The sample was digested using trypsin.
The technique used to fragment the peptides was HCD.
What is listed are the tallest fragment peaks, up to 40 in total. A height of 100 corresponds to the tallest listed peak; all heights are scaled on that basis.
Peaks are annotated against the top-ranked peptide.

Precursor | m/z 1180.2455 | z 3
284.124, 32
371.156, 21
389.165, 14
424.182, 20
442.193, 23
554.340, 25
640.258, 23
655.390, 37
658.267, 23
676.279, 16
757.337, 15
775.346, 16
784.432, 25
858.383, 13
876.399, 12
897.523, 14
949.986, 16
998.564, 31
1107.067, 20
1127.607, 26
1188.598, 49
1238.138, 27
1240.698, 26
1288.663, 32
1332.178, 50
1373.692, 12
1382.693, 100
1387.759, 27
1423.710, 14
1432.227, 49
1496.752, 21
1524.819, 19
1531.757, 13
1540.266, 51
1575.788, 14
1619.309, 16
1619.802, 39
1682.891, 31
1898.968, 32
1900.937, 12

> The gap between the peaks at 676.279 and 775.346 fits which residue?
The distance between the peaks is 99.067, which fits the residue mass of valine (V), 99.068.

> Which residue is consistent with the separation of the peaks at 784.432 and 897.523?
A gap of 113.091 fits leucine or isoleucine (L/I), residue mass 113.084.

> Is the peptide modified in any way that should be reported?
No, none to report.

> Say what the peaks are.
y5 = 554.340, y6 = 655.390, y7 = 784.432, y8 = 897.523, y9 = 998.564, y10 = 1127.607, y11 = 1240.698, y12 = 1387.759, y13 = 1524.819, y15 = 1682.891, y17 = 1898.968, y17^2 = 949.986, y20^2 = 1107.067, y21^2 = 1188.598, y22^2 = 1238.138, y23^2 = 1288.663, y24^2 = 1332.178, y25^2 = 1382.693, y26^2 = 1432.227, y27^2 = 1496.752, y28^2 = 1540.266, y29^2 = 1575.788, y30^2 = 1619.309, b4 = 389.165, b7 = 676.279, b8 = 775.346, b9 = 876.399, y25-18^2 = 1373.692, y26-17^2 = 1423.710, y28-17^2 = 1531.757, b3-18 = 284.124, b4-18 = 371.156, b5-18 = 442.193, b7-18 = 658.267, b8-18 = 757.337, b9-18 = 858.383, y30^2 13C = 1619.802

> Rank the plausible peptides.
DSVSASEVTSTVYNTVSEGTHFLETIETPRPGK, probability 0.99

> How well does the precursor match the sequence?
+1.0 ppm, based on a calculated m/z of 1180.2443.

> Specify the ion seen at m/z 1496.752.
m/z 1496.752 is identified as y27^2, representing the last 27 residues (EVTSTVYNTVSEGTHFLETIETPRPGK), charge 2+.